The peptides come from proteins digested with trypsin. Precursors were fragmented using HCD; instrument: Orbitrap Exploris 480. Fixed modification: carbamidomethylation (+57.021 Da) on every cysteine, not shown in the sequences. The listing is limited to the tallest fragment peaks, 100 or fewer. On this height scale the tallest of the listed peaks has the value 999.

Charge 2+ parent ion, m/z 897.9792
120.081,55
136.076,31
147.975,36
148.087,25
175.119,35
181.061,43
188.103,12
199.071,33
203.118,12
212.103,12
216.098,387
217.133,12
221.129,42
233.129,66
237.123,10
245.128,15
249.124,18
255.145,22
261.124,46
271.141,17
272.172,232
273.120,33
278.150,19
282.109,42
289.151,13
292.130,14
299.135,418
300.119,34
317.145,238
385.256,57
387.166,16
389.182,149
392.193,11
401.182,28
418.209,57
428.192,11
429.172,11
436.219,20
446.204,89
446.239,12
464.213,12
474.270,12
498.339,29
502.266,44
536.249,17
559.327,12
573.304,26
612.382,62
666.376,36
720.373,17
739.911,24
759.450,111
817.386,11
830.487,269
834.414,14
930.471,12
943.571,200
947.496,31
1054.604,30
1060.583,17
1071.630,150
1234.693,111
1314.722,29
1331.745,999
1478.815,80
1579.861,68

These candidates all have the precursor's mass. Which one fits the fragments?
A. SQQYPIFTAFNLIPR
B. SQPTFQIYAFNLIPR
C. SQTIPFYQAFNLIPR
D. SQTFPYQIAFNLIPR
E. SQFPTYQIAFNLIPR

D - SQTFPYQIAFNLIPR. The b and y ion matches total 9 for A, 10 for B, 12 for C, 18 for D and 12 for E.

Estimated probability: 0.99
Peaks accounted for:
m/z 1331.745: y(11)
m/z 299.135: b(3)-H2O
m/z 216.098: b(2)
m/z 830.487: y(7)
m/z 317.145: b(3)
m/z 272.172: y(2)
m/z 943.571: y(8)
m/z 1071.630: y(9)
m/z 389.182: int(PYQ)
m/z 759.450: y(6)
m/z 1234.693: y(10)
m/z 446.204: b(4)-H2O
m/z 1478.815: y(12)
m/z 1579.861: y(13)
m/z 233.129: int(PY-CO)
m/z 612.382: y(5)
m/z 385.256: y(3)
m/z 120.081: F immonium
m/z 261.124: int(PY)
m/z 502.266: int(PYQI)
m/z 221.129: int(TF-CO)
m/z 666.376: y(11) 2+
m/z 175.119: y(1)
m/z 300.119: b(3)-NH3
m/z 199.071: b(2)-NH3
m/z 136.076: Y immonium
m/z 1054.604: y(9)-NH3
m/z 1314.722: y(11)-NH3
m/z 498.339: y(4)
m/z 573.304: int(PYQIA)
m/z 739.911: y(12) 2+
m/z 255.145: y(2)-NH3
m/z 436.219: a(4)
m/z 249.124: int(TF)
m/z 536.249: int(FPYQ)
m/z 720.373: int(PYQIAF)
m/z 245.128: int(FP)
m/z 292.130: int(YQ)
m/z 289.151: a(3)
m/z 464.213: b(4)
m/z 446.239: int(IAFN)
m/z 217.133: int(FP-CO)
m/z 188.103: a(2)